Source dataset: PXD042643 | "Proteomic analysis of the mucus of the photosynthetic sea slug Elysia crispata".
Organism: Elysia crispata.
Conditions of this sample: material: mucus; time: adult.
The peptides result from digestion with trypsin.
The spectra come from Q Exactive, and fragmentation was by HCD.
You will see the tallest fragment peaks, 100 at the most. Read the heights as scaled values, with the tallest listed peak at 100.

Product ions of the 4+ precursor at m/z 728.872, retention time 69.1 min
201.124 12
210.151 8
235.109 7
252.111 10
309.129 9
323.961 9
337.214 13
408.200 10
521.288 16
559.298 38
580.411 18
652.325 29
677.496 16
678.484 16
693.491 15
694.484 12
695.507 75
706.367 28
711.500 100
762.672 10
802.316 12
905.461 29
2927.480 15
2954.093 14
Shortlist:
- NHGVIMPDANKESTLTSLVGAAFGAAGQR (0.90)
Mods: none | Elemental formula: C124H202N38O41S | Calculated monoisotopic mass: 2911.4610 Da | Intensity explained: 32% | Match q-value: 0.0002 | Measured neutral mass: 2911.459 Da
Peak assignments:
b2	252.111
b3	309.129
b4	408.200
b5	521.288
y6	559.298
b6	652.325
y7	706.367
y10	905.461